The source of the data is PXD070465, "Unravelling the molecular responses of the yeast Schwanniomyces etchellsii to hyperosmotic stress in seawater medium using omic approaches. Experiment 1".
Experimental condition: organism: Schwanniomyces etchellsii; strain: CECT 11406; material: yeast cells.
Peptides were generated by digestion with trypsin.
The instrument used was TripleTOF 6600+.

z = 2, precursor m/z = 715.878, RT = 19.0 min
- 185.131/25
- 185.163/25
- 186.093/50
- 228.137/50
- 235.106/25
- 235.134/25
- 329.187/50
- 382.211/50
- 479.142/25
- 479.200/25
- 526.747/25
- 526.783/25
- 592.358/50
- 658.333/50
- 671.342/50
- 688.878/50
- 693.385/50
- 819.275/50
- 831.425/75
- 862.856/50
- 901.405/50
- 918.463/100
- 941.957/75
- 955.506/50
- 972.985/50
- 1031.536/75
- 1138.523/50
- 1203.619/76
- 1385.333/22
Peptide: LNTALSNLEVDNK - 80%; else LNTAISNLEVDNK - 10%
Precursor neutral mass: 1429.741 Da
Assignments under the best match:
918.463	y(8)
1203.619	y(11)
831.425	y(7)
1031.536	y(9)
228.137	b(2)
329.187	b(3)
382.211	b(4)-H2O